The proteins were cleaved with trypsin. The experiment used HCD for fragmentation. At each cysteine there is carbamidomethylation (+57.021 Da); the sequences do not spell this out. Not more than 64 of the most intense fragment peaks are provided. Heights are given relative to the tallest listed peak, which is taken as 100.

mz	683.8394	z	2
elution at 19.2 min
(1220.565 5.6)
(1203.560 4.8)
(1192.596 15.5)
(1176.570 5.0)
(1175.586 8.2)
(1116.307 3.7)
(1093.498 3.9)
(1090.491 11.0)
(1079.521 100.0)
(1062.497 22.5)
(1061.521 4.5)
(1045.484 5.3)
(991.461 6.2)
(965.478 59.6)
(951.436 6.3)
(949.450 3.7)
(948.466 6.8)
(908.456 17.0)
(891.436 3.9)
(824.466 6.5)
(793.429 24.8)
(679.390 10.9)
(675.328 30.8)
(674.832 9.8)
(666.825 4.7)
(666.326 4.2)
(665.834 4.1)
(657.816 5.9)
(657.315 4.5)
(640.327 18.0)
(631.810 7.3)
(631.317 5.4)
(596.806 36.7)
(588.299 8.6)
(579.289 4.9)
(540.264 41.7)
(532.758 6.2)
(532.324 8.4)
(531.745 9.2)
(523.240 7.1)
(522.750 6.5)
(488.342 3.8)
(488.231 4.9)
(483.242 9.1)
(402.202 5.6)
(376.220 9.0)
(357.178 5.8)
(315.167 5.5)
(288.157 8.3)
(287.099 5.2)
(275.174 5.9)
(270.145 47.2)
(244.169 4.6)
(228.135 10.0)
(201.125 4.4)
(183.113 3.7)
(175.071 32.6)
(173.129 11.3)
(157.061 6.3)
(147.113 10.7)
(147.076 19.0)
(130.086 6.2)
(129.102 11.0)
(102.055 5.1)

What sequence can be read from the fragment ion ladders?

Precursor m/z 683.8394, charge 2+, neutral mass 1365.664 Da.

y ions in order from the C-terminus, measured from water plus a proton (19.018):
y1 147.113: +128.095 = K
y2 275.174: +128.061 = Q
y3 376.220: +101.046 = T
y4 532.324: +156.104 = R
y5 679.390: +147.066 = F
y6 793.429: +114.039 = N
y7 908.456: +115.027 = D
y8 965.478: +57.022 = G
y9 1079.521: +114.043 = N
y10 1192.596: +113.075 = L/I
Intact peptide (MH+) less the final y ion: 174.08 = a gap consistent with S + S

b series read N-terminus first; origin at a proton (1.007):
b2 175.071: +174.064 = a gap consistent with S + S
b3 288.157: +113.086 = L/I
b4 402.202: +114.045 = N
b 991.461: +589.259 = a gap (residues unknown)
b 1220.565: +229.104 = tentatively Q + T, order unknown
Whole peptide (MH+, less water) minus the last b ion: 128.10 = K

Combined: <gap 174.064>LNGDNFRTQK. These steps give only the mass of each gap. L stands for leucine or isoleucine, which have the same mass.

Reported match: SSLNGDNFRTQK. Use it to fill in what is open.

SS weighs 174.064, for the gap of 174.064.
Total: 1365.664 Da calculated, 1365.664 Da from the precursor.

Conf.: confident, 99%
Assigned peaks: y1-H2O (129.102), y1-NH3 (130.086), a2 (147.076), y1 (147.113), b2-H2O (157.061), internal-SL-CO (173.129), b2 (175.071), internal-SL-H2O (183.113), internal-SL (201.125), internal-LN (228.135), b3-H2O (270.145), y2 (275.174), internal-NGD (287.099), b3 (288.157), internal-SLN (315.167), y3 (376.220), b4 (402.202), y8++ (483.242), y9-NH3++ (531.745), y4 (532.324), y9++ (540.264), y10-NH3++ (588.299), y10++ (596.806), y11-H2O++ (631.317), y11-NH3++ (631.810), y11++ (640.327), parent-H2O++ (674.832), parent-NH3++ (675.328), y5 (679.390), y6 (793.429), y7-NH3 (891.436), y7 (908.456), y8-NH3 (948.466), y8 (965.478), b9 (991.461), y9-H2O (1061.521), y9-NH3 (1062.497), y9 (1079.521), y10-NH3 (1175.586), y10 (1192.596), b11 (1220.565)